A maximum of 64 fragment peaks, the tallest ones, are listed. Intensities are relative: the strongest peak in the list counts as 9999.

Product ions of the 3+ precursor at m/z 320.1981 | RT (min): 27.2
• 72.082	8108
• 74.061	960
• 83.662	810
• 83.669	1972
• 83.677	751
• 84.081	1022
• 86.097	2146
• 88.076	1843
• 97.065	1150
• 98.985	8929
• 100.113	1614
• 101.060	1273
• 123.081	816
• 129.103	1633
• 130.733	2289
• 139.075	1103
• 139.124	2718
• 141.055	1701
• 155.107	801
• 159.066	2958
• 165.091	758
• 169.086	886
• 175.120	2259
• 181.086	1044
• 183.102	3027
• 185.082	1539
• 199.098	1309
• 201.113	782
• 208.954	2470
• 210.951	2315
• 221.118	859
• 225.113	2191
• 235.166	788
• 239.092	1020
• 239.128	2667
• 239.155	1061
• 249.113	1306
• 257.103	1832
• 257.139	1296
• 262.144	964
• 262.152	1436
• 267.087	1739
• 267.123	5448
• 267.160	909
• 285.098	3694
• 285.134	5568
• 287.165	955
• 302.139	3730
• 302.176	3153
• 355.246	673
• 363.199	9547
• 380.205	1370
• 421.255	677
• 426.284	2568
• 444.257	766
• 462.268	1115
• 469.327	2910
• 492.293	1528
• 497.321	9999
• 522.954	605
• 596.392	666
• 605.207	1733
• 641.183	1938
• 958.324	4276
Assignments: 175.120 [y1]; 262.152 [y2]; 363.199 [y3]; 462.268 [y4]; 267.160 [y5++]; 355.246 [b3]; 426.284 [b4]; 497.321 [b5]; 596.392 [b6]; 444.257 [y4-H2O]; 421.255 [y8-H2O++]; 469.327 [a5]; 72.082 [imm. V]; 74.061 [imm. T]
Leading candidate: VRVAAVTSR
Estimated confidence: almost certain, 99%
Modified residues: none
Chemical formula: C40H75N15O12
Calculated monoisotopic mass: 957.5720 Da
Precursor error: +0.5 ppm
Intensity explained: 30%
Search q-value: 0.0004
From protein: Sortilin-related receptor (SORL1, Q92673)
Protein positions: 1721-1729
Order not fixed by the main ion series: V1-V3

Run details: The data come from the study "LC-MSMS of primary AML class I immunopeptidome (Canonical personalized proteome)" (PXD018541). The specimen is from Homo sapiens. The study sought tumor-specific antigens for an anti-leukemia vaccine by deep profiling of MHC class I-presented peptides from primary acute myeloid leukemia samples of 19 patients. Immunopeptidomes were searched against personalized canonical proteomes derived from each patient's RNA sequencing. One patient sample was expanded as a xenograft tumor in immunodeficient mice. The sample: material: xenograft tumor from NSG mouse; clinical group: acute myeloid leukemia; extract: MHC class I peptides. No protease digestion was performed before the peptides were measured. The instrument was Q Exactive HF.